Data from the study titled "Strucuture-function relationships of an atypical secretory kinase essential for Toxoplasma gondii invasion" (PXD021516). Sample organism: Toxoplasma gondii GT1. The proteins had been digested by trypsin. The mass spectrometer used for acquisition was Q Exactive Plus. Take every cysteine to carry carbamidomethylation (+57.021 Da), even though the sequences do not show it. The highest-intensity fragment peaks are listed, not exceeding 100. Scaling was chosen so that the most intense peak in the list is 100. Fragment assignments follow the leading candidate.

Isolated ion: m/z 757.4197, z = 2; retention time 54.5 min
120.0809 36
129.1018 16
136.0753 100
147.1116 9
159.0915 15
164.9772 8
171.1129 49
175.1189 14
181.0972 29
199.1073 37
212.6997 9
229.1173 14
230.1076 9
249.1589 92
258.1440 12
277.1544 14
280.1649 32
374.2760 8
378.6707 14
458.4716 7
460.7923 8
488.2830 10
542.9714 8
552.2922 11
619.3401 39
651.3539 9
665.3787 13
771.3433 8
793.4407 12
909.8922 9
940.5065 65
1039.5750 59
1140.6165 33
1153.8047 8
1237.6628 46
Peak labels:
147.1116,y1 +K
552.2922,y4 +YLE
665.3787,y5 +L
793.4407,y6 +Q
940.5065,y7 +F
1039.5750,y8 +V
1140.6165,y9 +T
1237.6628,y10 +P
619.3401,y10(2+)
277.1544,b2 +IY
129.1018,y1-H2O
258.1440,y2-H2O
249.1589,a2
171.1129,internal PT-CO
181.0972,internal PT-H2O
199.1073,internal PT
488.2830,internal VFQL
120.0809,Imm-F
136.0753,Imm-Y
Peptide candidates:
- IYPTVFQLYLEK [almost certain, 99%]
Error: +1.3 ppm; Bonds covered: 8 of 11; From protein: Glucose-6-phosphate 1-dehydrogenase (TGGT1_294200, A0A125YWK6); Protein positions: 72-83; Measured neutral mass: 1512.825 Da; Order not fixed by the main ion series: I1-Y2, Y9-E11